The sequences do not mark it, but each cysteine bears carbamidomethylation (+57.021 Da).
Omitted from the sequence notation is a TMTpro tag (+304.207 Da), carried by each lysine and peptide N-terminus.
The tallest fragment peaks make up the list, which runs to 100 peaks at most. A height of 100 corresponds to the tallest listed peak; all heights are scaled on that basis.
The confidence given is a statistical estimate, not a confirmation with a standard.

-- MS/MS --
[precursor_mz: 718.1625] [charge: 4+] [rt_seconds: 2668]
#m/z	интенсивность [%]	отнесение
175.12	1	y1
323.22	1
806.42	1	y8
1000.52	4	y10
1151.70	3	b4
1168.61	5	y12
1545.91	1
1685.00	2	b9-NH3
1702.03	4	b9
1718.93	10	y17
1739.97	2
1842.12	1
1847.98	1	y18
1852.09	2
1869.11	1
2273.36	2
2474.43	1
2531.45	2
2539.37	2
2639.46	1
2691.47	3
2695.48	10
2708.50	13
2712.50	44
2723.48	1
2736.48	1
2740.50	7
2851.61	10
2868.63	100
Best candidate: RKEEPPSLRPAPPPISGGGYR 0.90
Theoretical neutral mass: 2868.6219 Da
Bond coverage: 6 of 20
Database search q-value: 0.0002
Source protein: Fibrinogen beta chain (Fgb, P14480)
Residues: 40-60
Measured neutral mass: 2868.621 Da
Order taken from the database: R1-E3, P5-R9, P10-A11, P14-Y20

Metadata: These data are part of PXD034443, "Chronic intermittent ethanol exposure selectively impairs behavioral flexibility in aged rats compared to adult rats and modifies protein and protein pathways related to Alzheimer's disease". Species sampled: Rattus norvegicus. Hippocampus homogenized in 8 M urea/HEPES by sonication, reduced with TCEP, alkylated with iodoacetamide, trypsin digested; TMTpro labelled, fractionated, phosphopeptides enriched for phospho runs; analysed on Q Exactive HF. Sample conditions: material: hippocampus; time: young adult (8 weeks old at start); tmt mix: ethanol gavage and water gavage rats; fraction: 10. Proteolytic enzyme: trypsin. Acquisition instrument: Q Exactive HF.